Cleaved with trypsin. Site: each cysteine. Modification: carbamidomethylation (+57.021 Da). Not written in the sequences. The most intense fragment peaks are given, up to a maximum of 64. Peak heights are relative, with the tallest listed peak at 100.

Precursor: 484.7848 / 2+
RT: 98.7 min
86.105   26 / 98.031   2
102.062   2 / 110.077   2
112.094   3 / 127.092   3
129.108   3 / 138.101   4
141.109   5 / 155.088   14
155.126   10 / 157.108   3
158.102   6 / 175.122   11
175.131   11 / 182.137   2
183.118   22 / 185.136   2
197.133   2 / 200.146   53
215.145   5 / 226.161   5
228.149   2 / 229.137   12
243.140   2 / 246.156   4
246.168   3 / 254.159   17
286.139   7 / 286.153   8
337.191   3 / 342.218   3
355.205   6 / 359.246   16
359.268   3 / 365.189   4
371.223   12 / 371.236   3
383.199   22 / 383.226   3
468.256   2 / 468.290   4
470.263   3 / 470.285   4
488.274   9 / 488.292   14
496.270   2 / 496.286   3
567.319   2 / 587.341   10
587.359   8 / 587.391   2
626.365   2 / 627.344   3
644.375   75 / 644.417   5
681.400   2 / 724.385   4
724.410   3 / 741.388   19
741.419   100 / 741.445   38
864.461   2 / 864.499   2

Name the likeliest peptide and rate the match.
NLPGVEIAR
Certainty: 99%

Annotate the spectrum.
{"157.108": "y(1)-H2O", "175.122": "y(1)", "228.149": "y(2)-H2O", "246.156": "y(2)", "342.218": "y(3)-NH3", "359.246": "y(3)", "365.189": "b(4)-NH3", "371.223": "y(7)++", "470.285": "y(4)-H2O", "488.274": "y(4)", "567.319": "int(PGVEIA)", "587.359": "y(5)", "626.365": "y(6)-H2O", "627.344": "y(6)-NH3", "644.375": "y(6)", "724.410": "y(7)-NH3", "741.419": "y(7)"}

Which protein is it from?
Agmatine deiminase (F7209_03085, A0ABD6HHZ3, Helicobacter pylori), residues 66 to 74; it is shared, with other genes numbering 10.

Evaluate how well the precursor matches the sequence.
Compared with the calculated m/z (484.7798), the error amounts to +10.3 ppm.

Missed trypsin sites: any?
Count: 0.